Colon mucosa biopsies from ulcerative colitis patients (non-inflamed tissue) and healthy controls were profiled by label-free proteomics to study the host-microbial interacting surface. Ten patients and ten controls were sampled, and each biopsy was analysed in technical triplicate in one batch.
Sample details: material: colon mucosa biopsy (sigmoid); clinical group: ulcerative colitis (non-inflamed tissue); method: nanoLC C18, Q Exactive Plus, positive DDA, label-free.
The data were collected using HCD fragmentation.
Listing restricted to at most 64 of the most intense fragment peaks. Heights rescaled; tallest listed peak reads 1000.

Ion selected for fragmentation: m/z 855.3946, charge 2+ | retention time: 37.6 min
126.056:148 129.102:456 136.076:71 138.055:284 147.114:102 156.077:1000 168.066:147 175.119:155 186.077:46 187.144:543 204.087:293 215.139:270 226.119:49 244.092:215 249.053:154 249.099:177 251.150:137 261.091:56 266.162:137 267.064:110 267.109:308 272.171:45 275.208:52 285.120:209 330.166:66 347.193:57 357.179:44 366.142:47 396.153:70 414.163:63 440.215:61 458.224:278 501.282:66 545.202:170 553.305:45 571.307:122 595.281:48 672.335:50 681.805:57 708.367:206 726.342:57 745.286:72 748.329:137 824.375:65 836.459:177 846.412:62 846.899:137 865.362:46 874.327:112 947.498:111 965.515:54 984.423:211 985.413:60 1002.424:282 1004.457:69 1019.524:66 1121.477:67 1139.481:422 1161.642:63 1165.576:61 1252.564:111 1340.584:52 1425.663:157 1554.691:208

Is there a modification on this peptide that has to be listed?
No modifications to list.

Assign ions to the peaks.
m/z 156.077: y(1)
m/z 187.144: a(2)
m/z 215.139: b(2)
m/z 244.092: DQ internal
m/z 251.150: IH internal
m/z 261.091: EM internal
m/z 266.162: HK internal
m/z 267.109: y(2)-H2O
m/z 285.120: y(2)
m/z 330.166: b(3)
m/z 357.179: IDQ internal
m/z 396.153: y(3)-H2O
m/z 414.163: y(3)
m/z 440.215: b(4)-H2O
m/z 458.224: b(4)
m/z 545.202: y(4)
m/z 553.305: b(5)-H2O
m/z 571.307: b(5)
m/z 681.805: y(11)-H2O++
m/z 708.367: b(6)
m/z 745.286: y(6)
m/z 748.329: y(12)++
m/z 836.459: b(7)
m/z 874.327: y(7)
m/z 947.498: b(8)-H2O
m/z 965.515: b(8)
m/z 1002.424: y(8)
m/z 1019.524: b(9)-NH3
m/z 1121.477: y(9)-H2O
m/z 1139.481: y(9)
m/z 1165.576: b(10)
m/z 1252.564: y(10)
m/z 1425.663: b(12)

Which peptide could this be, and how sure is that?
- TIDQIHKEAEMEEH - 0.99

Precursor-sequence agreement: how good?
Error +1.2 ppm vs. calculated m/z 855.3936.

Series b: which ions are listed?
b2, b3, b4, b5, b6, b7, b8, b10 and b12.

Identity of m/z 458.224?
mz=458.224; ion=b(4); description=the first 4 residues (TIDQ), charge 1+